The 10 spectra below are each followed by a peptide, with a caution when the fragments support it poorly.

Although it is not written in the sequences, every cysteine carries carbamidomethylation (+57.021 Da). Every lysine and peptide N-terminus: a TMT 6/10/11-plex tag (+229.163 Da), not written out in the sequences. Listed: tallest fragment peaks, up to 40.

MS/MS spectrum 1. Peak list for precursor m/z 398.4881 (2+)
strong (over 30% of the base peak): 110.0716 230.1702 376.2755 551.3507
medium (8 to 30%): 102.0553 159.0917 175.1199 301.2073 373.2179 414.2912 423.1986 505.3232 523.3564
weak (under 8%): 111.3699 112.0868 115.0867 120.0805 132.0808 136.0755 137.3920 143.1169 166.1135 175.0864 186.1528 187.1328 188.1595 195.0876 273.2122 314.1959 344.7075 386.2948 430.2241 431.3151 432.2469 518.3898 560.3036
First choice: no reliable match

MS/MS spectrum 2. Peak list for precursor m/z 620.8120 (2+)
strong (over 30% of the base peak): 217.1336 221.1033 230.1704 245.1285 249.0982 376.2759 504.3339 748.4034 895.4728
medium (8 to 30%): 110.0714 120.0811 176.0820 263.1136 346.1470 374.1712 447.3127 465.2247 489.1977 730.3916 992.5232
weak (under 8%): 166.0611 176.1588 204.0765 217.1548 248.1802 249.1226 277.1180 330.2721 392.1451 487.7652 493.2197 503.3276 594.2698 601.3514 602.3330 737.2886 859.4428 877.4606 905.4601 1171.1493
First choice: unknown

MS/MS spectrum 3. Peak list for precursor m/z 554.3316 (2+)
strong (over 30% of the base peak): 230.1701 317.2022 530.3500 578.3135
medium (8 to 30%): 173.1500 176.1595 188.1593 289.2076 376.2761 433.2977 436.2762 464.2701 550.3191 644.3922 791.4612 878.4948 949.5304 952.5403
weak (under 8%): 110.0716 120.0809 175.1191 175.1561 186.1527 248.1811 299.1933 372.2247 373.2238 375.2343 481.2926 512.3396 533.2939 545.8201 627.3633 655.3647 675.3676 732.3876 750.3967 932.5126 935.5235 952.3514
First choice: no confident match

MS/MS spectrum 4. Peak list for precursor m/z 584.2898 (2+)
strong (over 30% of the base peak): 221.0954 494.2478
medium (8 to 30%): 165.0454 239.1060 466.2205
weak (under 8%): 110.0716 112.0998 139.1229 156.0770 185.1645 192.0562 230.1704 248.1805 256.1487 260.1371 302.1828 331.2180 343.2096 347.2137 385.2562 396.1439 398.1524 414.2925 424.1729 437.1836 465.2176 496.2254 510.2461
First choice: unassigned

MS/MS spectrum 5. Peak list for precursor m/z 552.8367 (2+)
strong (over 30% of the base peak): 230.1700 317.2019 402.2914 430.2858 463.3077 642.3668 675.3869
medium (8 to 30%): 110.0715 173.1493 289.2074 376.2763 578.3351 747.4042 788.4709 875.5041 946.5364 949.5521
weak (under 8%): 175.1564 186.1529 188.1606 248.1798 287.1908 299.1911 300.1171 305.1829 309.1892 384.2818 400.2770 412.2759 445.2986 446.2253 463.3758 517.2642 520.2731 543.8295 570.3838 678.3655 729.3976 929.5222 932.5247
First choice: not identified

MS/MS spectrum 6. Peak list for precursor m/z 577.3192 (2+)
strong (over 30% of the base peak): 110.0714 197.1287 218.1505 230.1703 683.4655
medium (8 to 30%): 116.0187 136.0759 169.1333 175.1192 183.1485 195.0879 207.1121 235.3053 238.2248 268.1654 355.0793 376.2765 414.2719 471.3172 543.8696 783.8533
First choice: no peptide assigned

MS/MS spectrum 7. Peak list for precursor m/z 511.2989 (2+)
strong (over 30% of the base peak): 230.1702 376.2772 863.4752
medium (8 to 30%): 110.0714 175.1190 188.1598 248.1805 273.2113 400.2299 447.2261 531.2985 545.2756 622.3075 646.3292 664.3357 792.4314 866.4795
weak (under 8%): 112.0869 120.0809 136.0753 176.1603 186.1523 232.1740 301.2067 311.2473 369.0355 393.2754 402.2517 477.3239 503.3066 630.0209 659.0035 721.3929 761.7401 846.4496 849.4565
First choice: no confident match

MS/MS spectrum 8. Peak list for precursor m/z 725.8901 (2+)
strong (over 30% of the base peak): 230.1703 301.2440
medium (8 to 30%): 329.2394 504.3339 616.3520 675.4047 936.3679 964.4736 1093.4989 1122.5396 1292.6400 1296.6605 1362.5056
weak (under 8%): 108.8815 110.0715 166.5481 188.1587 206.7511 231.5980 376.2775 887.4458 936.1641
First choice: VGTECGNQK [95%]
Calculated mass: 1449.7652 Da
Annotated peaks:
intact tag 230.1703
a1 301.2440
b1 329.2394
y1 376.2775
y2 504.3339
b4 616.3520
y4 675.4047
y6 964.4736
y8 1122.5396

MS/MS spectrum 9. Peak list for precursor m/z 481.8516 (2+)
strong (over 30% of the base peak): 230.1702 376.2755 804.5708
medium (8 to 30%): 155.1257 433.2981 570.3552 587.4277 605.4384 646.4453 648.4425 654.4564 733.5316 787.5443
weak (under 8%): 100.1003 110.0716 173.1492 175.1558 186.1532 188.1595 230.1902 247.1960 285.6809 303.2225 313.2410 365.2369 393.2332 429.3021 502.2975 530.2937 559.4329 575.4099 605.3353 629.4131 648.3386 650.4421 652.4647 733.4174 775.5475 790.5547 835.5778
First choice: no confident match

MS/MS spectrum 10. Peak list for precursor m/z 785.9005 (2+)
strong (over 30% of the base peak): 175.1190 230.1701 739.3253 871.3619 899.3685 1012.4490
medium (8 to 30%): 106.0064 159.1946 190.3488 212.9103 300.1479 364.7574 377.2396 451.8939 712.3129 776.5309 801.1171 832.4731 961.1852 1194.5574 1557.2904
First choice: FCSDCIVTALR [85%]; else something unlisted [15%]
Calculated mass: 1569.7846 Da
Annotated peaks:
y1 175.1190
intact tag 230.1701
b1 377.2396
b4 739.3253
y7 832.4731
a5 871.3619
b5 899.3685
b6 1012.4490
y10 1194.5574

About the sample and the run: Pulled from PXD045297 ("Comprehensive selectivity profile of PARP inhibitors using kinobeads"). Biological source: Homo sapiens. The proteins were cleaved with trypsin.